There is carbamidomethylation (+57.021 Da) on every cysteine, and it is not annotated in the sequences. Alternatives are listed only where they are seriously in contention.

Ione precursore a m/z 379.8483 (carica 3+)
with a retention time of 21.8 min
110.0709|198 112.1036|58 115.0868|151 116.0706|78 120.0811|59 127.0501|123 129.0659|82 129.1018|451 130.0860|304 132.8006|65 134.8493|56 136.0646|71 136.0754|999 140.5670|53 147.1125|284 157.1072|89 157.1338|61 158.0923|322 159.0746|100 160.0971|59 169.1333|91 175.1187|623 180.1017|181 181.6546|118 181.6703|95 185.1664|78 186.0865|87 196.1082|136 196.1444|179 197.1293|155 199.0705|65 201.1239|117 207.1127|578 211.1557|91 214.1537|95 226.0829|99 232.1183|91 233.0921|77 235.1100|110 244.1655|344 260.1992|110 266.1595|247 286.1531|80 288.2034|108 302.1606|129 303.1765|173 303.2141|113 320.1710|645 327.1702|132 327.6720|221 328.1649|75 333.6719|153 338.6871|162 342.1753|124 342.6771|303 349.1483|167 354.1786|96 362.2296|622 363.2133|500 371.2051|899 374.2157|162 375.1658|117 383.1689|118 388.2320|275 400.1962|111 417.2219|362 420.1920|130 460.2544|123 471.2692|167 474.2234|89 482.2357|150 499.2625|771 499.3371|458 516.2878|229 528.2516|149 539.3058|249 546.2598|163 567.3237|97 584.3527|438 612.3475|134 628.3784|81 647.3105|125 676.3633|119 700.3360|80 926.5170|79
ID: AYNAATENQR (0.99)
Modifications: none; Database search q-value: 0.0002; Protein match: Large ribosomal subunit protein uL11 (rplK, P9WHE5); Residues: 43-52; Observed mass: 1136.523 Da; Residues the ladder does not order: A1-Y2
Peak labels:
ion	m/z
immonium Y	136.0754
y1-H2O	157.1072
y1-NH3	158.0923
y1	175.1187
a2	207.1127
b2	235.1100
y2-NH3	286.1531
y2	303.1765
b3	349.1483
y3-NH3	400.1962
y3	417.2219
b4	420.1920
y4-H2O	528.2516
y4	546.2598
y5	647.3105
y6-H2O	700.3360

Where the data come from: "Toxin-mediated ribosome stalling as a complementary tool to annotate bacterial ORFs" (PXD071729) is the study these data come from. The origin of the sample is Mycobacterium tuberculosis H37Rv. Digested with trypsin. The mass spectrometer used for acquisition was Orbitrap Eclipse.